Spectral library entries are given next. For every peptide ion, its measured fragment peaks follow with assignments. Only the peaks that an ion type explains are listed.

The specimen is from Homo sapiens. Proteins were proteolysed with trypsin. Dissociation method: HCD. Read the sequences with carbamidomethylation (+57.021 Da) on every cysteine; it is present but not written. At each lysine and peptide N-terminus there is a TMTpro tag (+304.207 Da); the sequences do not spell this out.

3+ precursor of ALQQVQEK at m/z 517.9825
200.139 [4][internal-QV-CO] 226.164 [2][y_1++]
228.134 [6][internal-QV] 230.113 [2][internal-QE-CO]
240.098 [13][internal-QE-H2O] 242.150 [5][internal-LQ]
257.124 [4][internal-QQ] 258.108 [4][internal-QE]
281.680 [4][y_2-H2O++] 305.215 [15][cleaved tag]
345.709 [12][y_3-H2O++] 348.257 [7][a_1]
354.714 [1][y_3++] 376.252 [79][b_1]
451.320 [67][y_1] 461.340 [7][a_2]
489.336 [100][b_2] 562.352 [15][y_2-H2O]
580.362 [42][y_2] 589.401 [9][a_3]
617.394 [75][b_3] 690.410 [7][y_3-H2O]
691.394 [27][y_3-NH3] 708.420 [34][y_3]
717.457 [8][a_4] 728.427 [3][b_4-NH3]
745.452 [50][b_4] 807.491 [8][y_4]
816.530 [1][a_5] 844.521 [6][b_5]
How sure: very high, 99%